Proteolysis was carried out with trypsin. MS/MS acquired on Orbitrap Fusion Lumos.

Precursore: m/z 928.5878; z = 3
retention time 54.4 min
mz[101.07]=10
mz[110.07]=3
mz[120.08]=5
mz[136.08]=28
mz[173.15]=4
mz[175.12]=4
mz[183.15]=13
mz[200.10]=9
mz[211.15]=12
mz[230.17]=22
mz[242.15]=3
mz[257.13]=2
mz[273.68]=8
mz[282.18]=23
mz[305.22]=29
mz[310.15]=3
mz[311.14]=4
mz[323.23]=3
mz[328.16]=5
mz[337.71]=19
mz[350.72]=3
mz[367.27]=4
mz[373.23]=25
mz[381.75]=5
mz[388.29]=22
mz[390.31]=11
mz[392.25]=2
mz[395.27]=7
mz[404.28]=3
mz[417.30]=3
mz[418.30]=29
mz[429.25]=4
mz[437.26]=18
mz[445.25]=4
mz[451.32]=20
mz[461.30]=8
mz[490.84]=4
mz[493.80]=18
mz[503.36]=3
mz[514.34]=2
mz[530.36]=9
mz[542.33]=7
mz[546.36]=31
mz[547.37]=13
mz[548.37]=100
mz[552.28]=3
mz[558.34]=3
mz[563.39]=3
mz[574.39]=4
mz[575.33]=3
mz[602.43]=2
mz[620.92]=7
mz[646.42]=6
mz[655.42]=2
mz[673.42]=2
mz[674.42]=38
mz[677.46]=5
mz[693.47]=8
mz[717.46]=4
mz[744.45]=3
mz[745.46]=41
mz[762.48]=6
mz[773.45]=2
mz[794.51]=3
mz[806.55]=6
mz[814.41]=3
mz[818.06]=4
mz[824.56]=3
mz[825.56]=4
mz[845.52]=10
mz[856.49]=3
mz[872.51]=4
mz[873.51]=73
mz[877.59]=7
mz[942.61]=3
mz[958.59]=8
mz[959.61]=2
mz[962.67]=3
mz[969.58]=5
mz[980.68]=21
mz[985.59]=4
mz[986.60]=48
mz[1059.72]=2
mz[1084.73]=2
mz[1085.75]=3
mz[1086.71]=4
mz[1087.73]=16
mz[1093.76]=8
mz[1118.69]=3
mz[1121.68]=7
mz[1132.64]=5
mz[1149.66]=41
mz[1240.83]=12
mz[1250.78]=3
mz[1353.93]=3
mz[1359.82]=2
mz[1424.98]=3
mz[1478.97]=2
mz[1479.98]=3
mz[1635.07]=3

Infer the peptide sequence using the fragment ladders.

The precursor is at m/z 928.5878, its charge is 3+, and its neutral mass is 2782.742 Da.

y series read C-terminus first; origin at water plus a proton (19.018):
y1 451.32: +432.30 = K(+304.21)
y2 548.37: +97.05 = P
y3 980.68: +432.31 = K(+304.21)
y4 1093.76: +113.08 = L/I
y5 1240.83: +147.07 = F
y6 1353.93: +113.10 = L/I
y7 1424.98: +71.05 = A
Delta (MH+ - last y): 1358.77 = an unassigned stretch

Reading the b ions from the N-terminus, with a proton (1.007) as the start:
b1 418.30: +417.29 = L/I with the terminal +304.21
b2 546.36: +128.06 = Q
b3 674.42: +128.06 = Q
b4 745.46: +71.04 = A
b5 873.51: +128.05 = Q
b6 986.60: +113.09 = L/I
b7 1149.66: +163.06 = Y

Between the cleavages of b 1149.66 and y 1424.98, by the precursor mass: 210.12 = an unassigned stretch

Result: [TMTpro]-LQQAQLY<gap 210.12>ALFLK[TMTpro]PK[TMTpro], incomplete where a mass is shown. Any L could be I.

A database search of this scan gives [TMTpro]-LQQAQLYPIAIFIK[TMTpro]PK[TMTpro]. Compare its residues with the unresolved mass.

PI weighs 210.137, for the gap of 210.12.
Peptide mass: 2782.729 Da (calculated).

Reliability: almost certain
Explained peaks:
y2 548.37
b5 873.51
b6 986.60
b4 745.46
b7 1149.66
b3 674.42
b2 546.36
cleaved tag 305.22
b1 418.30
imm. Y 136.08
int PIA 282.18
y3 980.68
y1 451.32
int PI-CO 183.15
y5 1240.83
int PI 211.15
a1 390.31
imm. Q 101.07
a5 845.52
y2-H2O 530.36
int QA 200.10
y4 1093.76
int FIK[TMTpro] 693.47
int PIAIF 542.33
a7 1121.68
int PIAI 395.27
y5++ 620.92
a3 646.42
int IFIK[TMTpro] 806.55
int QQA 328.16
b6-NH3 969.58
y6++ 677.46
imm. F 120.08
b7-NH3 1132.64
y9++ 818.06
y3++ 490.84
a4 717.46
b14++ 1118.69
int QL 242.15
y6 1353.93
y7 1424.98
y9 1635.07
y3-H2O 962.67
b5-NH3 856.49
int PIAIFI 655.42
b9 1359.82
int QQ 257.13